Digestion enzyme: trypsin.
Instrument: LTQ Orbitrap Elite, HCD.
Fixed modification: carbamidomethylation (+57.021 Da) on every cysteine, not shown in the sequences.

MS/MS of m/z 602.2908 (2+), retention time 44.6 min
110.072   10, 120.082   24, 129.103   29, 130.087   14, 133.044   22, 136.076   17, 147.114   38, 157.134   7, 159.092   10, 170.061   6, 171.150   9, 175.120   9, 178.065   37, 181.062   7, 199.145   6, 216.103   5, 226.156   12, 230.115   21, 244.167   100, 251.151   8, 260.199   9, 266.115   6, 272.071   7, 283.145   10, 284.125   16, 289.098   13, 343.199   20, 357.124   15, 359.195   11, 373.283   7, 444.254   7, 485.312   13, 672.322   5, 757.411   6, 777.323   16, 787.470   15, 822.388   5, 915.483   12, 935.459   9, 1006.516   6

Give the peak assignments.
[(147.114, "y(1)"), (244.167, "y(2)"), (359.195, "y(3)"), (757.411, "y(7)"), (915.483, "y(9)"), (289.098, "b(2)"), (129.103, "y(1)-H2O"), (130.087, "y(1)-NH3"), (226.156, "y(2)-H2O"), (272.071, "b(2)-NH3"), (133.044, "a(1)")]

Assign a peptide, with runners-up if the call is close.
CQGTGDLIDPK, confident

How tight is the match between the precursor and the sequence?
m/z (calc) = 602.2873; error = +5.7 ppm.

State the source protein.
Type I HSP40 co-chaperone (YDJ1, A0A1D8PSQ3), residues 183 to 193.

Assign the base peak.
At m/z 244.167 the ion is y(2), which denotes the last 2 residues (PK), charge 1+.